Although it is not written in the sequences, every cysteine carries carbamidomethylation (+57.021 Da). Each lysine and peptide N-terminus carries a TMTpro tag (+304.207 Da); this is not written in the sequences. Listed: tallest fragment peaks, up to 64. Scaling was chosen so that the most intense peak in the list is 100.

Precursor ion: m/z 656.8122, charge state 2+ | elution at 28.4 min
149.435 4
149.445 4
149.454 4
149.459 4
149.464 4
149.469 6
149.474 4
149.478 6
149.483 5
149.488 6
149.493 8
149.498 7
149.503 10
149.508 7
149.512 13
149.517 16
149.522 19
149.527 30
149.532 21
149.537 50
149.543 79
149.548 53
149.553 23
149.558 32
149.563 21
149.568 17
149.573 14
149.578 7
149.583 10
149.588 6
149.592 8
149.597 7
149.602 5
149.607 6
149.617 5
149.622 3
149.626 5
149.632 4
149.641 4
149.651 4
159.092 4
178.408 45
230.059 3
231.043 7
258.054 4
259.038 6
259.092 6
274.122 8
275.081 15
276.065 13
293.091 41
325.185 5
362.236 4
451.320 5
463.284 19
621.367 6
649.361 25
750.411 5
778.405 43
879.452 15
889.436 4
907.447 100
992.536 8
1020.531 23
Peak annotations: 293.091 [y2], 362.236 [b1], 463.284 [b2], 649.361 [b3], 778.405 [b4], 907.447 [b5], 1020.531 [b6], 275.081 [y2-H2O], 276.065 [y2-NH3], 889.436 [b5-H2O], 621.367 [a3], 750.411 [a4], 879.452 [a5], 992.536 [a6], 159.092 [immonium W]
Candidate sequences:
- GTWEELCN | 0.98
Theoretical neutral mass: 1311.6090 Da | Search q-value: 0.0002 | Organism: Homo sapiens | Neutral mass: 1311.610 Da

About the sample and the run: The sample originates from Homo sapiens. Experimental condition: strain: HCT116; material: cell lysate; extract: soluble fraction after 48-58 °C heat gradient; multiplexed treatments: water control, O-acetyl-ADP-ribose, ADP-ribose, nicotinamide, NAD, AMP (1 mM each). The protein sample was treated with trypsin for digestion. Spectra from Orbitrap Fusion Lumos, fragmentation method HCD.